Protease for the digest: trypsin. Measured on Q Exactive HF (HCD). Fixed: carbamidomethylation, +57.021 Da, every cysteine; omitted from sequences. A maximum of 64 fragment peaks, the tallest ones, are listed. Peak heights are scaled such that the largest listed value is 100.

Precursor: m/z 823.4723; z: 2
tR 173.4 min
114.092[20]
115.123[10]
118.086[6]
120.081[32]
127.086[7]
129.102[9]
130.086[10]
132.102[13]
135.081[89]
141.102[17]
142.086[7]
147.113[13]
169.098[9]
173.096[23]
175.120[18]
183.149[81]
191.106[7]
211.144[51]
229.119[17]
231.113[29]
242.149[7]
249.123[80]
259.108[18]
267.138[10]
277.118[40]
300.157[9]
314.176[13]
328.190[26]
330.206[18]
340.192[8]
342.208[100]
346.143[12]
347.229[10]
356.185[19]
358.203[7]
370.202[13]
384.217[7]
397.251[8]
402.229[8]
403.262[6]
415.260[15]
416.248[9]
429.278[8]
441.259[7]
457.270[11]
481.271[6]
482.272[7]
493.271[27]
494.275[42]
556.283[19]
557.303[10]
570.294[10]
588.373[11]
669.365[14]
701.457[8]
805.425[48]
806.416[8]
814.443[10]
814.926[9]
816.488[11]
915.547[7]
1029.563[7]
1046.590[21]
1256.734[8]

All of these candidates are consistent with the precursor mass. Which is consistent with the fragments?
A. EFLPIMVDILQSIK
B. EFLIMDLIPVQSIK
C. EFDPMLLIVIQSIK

A, which is EFLPIMVDILQSIK. Looking at matched b and y ions, we get 9 for A, 4 for B and 4 for C.

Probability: 0.99
Peak assignments:
120.081	Imm-F
129.102	y_1-H2O+
130.086	y_1-NH3+
147.113	y_1+
249.123	a_2+
259.108	b_2-H2O+
277.118	b_2+
328.190	int(VDI)
330.206	y_3-NH3+
346.143	int(MVD)
347.229	y_3+
556.283	int(PIMVD)
588.373	y_5+
669.365	int(PIMVDI)
701.457	y_6+
816.488	y_7+
915.547	y_8+
1029.563	y_9-NH3+
1046.590	y_9+
1256.734	y_11+